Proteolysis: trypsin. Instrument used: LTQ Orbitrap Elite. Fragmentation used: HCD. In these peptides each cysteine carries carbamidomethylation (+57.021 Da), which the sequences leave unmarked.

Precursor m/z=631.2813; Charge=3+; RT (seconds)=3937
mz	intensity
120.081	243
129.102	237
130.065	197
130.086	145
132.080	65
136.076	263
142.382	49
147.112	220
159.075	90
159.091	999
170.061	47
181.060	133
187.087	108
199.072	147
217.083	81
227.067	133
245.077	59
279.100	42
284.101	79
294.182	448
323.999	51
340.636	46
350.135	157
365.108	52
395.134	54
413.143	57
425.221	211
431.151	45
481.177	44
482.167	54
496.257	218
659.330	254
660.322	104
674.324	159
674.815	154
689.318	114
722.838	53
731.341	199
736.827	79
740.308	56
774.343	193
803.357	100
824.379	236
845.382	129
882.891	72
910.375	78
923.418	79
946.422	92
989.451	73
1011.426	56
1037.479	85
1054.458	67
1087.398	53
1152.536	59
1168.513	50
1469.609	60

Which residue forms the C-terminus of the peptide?
K = lysine.

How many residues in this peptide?
16 residues.

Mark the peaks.
147.112	y1 +K
294.182	y2 +F
425.221	y3 +M
496.257	y4 +A
659.330	y5 +Y
774.343	y6 +D
845.382	y7 +A
946.422	y8 +T
674.324	y12(2+)
731.341	y13(2+) +N
824.379	y14(2+) +W
245.077	b2 +ED
431.151	b3 +W
129.102	y1-H2O
130.086	y1-NH3
722.838	y13-NH3(2+)
227.067	b2-H2O
413.143	b3-H2O
740.308	b6-H2O
217.083	a2
350.135	int(ADY)
481.177	int(DYAM)
120.081	imm F
136.076	imm Y
159.091	imm W

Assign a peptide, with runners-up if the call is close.
EDWNGRTSTADYAMFK (confidence 99%)

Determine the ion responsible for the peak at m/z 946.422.
m/z 946.422 is assigned as y8, that is, the last 8 residues (TADYAMFK), charge 1+.

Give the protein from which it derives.
Fibrinogen gamma chain (FGG, P02679), residues 277 to 292.

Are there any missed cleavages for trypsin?
Yes, 1: after R6.